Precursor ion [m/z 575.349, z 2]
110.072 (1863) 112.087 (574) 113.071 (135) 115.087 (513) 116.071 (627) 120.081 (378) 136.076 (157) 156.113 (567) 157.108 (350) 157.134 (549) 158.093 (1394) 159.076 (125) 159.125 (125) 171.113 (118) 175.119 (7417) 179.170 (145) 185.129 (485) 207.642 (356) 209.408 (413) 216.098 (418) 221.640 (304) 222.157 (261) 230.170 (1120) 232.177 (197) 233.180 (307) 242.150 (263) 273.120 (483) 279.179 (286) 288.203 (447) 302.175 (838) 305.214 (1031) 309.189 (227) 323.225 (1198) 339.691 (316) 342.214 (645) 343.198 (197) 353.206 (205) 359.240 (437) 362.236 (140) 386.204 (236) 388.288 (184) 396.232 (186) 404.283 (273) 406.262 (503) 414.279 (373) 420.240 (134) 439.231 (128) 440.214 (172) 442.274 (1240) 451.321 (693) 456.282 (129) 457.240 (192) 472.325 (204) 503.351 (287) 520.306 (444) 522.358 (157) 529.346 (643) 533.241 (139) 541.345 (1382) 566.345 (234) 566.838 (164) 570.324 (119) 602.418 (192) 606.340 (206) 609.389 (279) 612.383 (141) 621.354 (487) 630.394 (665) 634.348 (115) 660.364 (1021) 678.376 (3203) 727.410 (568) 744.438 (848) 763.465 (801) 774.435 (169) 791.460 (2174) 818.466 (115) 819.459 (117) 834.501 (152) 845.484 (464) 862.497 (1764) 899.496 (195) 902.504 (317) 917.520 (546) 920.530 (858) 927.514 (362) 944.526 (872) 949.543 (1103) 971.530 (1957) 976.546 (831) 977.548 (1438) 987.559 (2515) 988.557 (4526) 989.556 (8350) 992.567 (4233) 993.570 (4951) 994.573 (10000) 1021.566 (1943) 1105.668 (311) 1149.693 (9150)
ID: (+304.21)-TNTGLALR
Assignment confidence: 99%
Elemental formula: C43[13C]7H89N13[15N]2O15; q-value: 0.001; Protein's organism: Homo sapiens; Stretches of unproven order: none
Matched peaks:
* 1149.693 = prec
* 175.119 = y(1)
* 678.376 = b(4)
* 791.460 = b(5)
* 862.497 = b(6)
* 158.093 = y(1)-NH3
* 305.214 = tag ion
* 660.364 = b(4)-H2O
* 744.438 = y(7)
* 763.465 = a(5)
* 630.394 = y(6)
* 342.214 = y(3)-NH3
* 529.346 = y(5)
* 112.087 = R-NH3 immonium
* 727.410 = y(7)-NH3
* 406.262 = b(1)
* 621.354 = b(3)
* 273.120 = int. NTG
* 288.203 = y(2)
* 520.306 = b(2)
* 359.240 = y(3)
* 157.108 = y(1)-H2O
* 242.150 = int. GLA
* 386.204 = int. NTGL
* 566.345 = prec-H2O++
* 472.325 = y(4)
* 343.198 = int. TGLA
* 774.435 = b(5)-NH3
* 566.838 = prec-NH3++
* 834.501 = a(6)
* 612.383 = y(6)-H2O

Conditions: The analysed material came from Homo sapiens. Digest: trypsin. Measured on Q Exactive HF-X. The software merged each recognised isotope cluster into one peak at charge 1.